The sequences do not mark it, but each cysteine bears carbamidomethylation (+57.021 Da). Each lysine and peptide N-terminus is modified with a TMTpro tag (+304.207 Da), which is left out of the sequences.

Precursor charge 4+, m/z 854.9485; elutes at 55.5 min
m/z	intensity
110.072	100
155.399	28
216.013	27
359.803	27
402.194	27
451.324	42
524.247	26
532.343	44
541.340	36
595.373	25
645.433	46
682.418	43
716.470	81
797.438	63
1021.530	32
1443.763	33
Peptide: QVLAVEEQLEHCMLGHTIDLNSGSK (probable, 90%)
Modifications: only the fixed ones; Molecular formula: C134[13C]14H244N36[15N]4O47S2; Theoretical neutral mass: 3415.7725 Da; Precursor mass error: -2.2 ppm; Share of listed intensity explained: 61%; Bond coverage: 7 of 24; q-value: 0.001; Protein: Ras-related protein Rab-9B (Rab9b, Q8BHH2); Residues: 171-195; Taxon: Mus musculus; Neutral mass: 3415.765 Da; Order not shown by the fragments: Q1-V2, V5-G15, H16-N21, G23-S24
Labelled peaks:
m/z 110.07: immonium H
m/z 451.32: y1+
m/z 532.34: b2+
m/z 595.37: y3+
m/z 645.43: b3+
m/z 682.42: y4+
m/z 716.47: b4+
m/z 1021.53: b15++

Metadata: The specimen is from Mus musculus. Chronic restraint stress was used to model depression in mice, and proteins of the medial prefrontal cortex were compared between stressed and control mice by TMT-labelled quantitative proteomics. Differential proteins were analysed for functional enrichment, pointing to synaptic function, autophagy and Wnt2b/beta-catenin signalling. Sample conditions: material: medial prefrontal cortex. Proteolytic enzyme: trypsin. MS/MS acquired on Orbitrap Fusion Lumos.